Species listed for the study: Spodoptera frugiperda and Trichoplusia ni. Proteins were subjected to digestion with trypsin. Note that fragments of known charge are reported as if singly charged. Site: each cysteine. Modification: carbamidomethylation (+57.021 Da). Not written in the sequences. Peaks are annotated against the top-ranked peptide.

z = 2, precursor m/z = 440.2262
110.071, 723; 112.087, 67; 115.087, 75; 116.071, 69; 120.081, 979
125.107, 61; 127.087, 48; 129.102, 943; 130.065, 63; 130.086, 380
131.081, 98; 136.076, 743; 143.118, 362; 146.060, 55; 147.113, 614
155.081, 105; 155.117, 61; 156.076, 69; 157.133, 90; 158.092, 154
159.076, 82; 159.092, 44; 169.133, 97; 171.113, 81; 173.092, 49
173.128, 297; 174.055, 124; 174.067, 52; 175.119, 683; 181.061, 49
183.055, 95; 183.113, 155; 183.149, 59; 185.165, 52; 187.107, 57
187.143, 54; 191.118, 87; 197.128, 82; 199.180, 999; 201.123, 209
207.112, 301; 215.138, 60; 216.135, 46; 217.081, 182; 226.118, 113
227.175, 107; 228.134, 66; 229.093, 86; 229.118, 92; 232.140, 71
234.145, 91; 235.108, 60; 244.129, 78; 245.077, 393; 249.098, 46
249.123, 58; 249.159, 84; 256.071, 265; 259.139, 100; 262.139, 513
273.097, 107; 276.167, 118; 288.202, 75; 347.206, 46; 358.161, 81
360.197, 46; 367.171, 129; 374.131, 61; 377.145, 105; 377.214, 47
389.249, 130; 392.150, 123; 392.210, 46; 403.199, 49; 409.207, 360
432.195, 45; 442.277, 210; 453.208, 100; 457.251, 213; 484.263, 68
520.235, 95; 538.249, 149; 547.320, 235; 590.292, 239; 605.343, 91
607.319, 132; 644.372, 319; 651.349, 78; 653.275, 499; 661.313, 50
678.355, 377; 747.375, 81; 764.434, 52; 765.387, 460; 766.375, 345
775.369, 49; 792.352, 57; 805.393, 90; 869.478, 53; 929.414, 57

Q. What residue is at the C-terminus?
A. K (lysine).

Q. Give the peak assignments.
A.
147.113  y1
262.139  y2
409.207  y3
538.249  y4
653.275  y5
227.175  b2
129.102  y1-H2O
130.086  y1-NH3
244.129  y2-H2O
520.235  y4-H2O
199.180  a2
358.161  IDE internal
120.081  F immonium

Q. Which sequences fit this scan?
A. LIDEFDK - fairly confident; else IIDEFDK - doubtful
These differ only by I and L, which have the same mass.

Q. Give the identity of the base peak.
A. What appears at m/z 199.180 is a2, namely the first 2 residues (LI), charge 1+, minus CO.

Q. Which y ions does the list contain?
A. y1, y2, y3, y4 and y5.

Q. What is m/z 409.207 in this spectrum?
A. The peak at m/z 409.207 is assigned to y3, which represents the last 3 residues (FDK), charge 1+.